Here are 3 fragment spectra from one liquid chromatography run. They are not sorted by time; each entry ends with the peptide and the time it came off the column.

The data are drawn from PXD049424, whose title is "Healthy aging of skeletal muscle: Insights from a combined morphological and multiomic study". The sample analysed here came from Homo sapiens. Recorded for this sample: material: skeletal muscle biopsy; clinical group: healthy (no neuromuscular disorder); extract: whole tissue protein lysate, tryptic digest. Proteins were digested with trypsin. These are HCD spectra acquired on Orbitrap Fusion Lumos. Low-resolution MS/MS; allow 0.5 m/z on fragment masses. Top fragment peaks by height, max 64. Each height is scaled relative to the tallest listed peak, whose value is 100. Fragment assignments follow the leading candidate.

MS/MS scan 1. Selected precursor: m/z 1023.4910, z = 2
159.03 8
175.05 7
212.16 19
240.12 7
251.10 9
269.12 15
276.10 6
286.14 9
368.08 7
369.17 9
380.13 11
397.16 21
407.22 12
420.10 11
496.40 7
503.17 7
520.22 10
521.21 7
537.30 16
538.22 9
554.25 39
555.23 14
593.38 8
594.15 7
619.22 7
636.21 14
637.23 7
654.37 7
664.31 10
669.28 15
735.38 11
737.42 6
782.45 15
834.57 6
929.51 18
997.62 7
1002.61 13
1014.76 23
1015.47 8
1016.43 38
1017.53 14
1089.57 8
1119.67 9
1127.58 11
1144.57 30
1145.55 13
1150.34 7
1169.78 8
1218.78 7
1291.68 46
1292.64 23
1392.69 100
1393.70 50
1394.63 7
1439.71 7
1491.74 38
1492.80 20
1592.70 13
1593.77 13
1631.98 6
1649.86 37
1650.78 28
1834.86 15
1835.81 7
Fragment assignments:
* 175.05 = y1 +R
* 276.10 = y2 +T
* 407.22 = y3 +M
* 554.25 = y4 +F
* 669.28 = y5 +D
* 782.45 = y6 +I
* 929.51 = y7 +F
* 1016.43 = y8 +S
* 1144.57 = y9 +Q
* 1291.68 = y10 +F
* 1392.69 = y11 +T
* 1491.74 = y12 +V
* 1592.70 = y13 +T
* 1649.86 = y14 +G
* 1834.86 = y16 +GQ
* 212.16 = b2 +PN
* 269.12 = b3 +G
* 397.16 = b4 +Q
* 555.23 = b6 +GT
* 654.37 = b7 +V
* 1127.58 = y9-NH3
* 251.10 = b3-H2O
* 380.13 = b4-NH3
* 636.21 = b7-H2O
* 737.42 = b8-H2O
* 369.17 = a4
* 1089.57 = a11
* 537.30 = b6-H2O or y4-NH3
* 1014.76 = p-H2O^2
* 1017.53 = y8+i
* 1145.55 = y9+i
* 1292.64 = y10+i
* 1393.70 = y11+i
* 1593.77 = y13+i
* 1650.78 = y14+i
* 1835.81 = y16+i
Proposed peptide: PNGQGTVTFQSFIDFMTR
Assignment confidence: 99%
Recorded at 95.2 min

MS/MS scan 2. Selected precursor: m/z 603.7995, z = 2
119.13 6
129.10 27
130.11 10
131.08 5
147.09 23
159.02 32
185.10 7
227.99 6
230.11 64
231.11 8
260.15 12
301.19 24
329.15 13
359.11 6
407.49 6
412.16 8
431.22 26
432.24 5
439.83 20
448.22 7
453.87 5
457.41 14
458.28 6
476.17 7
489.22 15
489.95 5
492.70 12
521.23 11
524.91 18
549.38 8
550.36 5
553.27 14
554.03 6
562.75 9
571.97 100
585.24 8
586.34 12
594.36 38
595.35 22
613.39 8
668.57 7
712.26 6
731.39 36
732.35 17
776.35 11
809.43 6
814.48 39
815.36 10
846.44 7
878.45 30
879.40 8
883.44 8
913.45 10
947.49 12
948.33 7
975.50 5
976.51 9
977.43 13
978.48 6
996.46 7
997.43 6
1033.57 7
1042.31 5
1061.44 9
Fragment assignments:
* 147.09 = y1 +K
* 260.15 = y2 +L
* 431.22 = y4 +GN
* 594.36 = y5 +Y
* 731.39 = y6 +H
* 878.45 = y7 +M(+15.99)
* 439.83 = y7^2
* 977.43 = y8 +V
* 489.22 = y8^2
* 524.91 = y9^2 +A
* 553.27 = y10^2 +G
* 159.02 = b2 +TG
* 230.11 = b3 +A
* 329.15 = b4 +V
* 476.17 = b5 +M(+15.99)
* 613.39 = b6 +H
* 776.35 = b7 +Y
* 947.49 = b9 +GN
* 129.10 = y1-H2O
* 301.19 = a4
* 448.22 = a5
* 585.24 = a6
* 432.24 = y4+i
* 732.35 = y6+i
* 879.40 = y7+i
* 948.33 = b9+i
* 978.48 = y8+i
Proposed peptide: TGAVM(+15.99)HYGNLK
Assignment confidence: 99%
Recorded at 16.5 min

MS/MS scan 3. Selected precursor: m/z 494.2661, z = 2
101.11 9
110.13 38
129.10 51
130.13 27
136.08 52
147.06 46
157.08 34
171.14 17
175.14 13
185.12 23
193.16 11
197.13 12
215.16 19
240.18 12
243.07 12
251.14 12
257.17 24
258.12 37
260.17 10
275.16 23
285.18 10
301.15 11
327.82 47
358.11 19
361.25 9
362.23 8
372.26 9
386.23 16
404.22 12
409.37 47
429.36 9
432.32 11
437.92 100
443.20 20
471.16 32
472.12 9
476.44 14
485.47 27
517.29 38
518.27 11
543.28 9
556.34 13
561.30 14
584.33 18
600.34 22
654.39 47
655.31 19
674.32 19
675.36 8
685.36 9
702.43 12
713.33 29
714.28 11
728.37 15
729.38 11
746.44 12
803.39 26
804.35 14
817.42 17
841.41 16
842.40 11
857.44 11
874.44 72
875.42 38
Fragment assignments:
* 147.06 = y1 +K
* 275.16 = y2 +Q
* 404.22 = y3 +E
* 517.29 = y4 +L
* 654.39 = y5 +H
* 327.82 = y5^2
* 817.42 = y6 +Y
* 409.37 = y6^2
* 874.44 = y7 +G
* 437.92 = y7^2
* 171.14 = b2 +IG
* 471.16 = b4 +YH
* 584.33 = b5 +L
* 713.33 = b6 +E
* 841.41 = b7 +Q
* 129.10 = y1-H2O
* 257.17 = y2-H2O
* 258.12 = y2-NH3
* 386.23 = y3-H2O
* 857.44 = y7-NH3
* 556.34 = a5
* 685.36 = a6
* 485.47 = p-H2O^2
* 110.13 = H immonium
* 136.08 = Y immonium
* 472.12 = b4+i
* 518.27 = y4+i
* 655.31 = y5+i
* 714.28 = b6+i
* 875.42 = y7+i
Proposed peptide: IGYHLEQK
Assignment confidence: 99%
Recorded at 19.2 min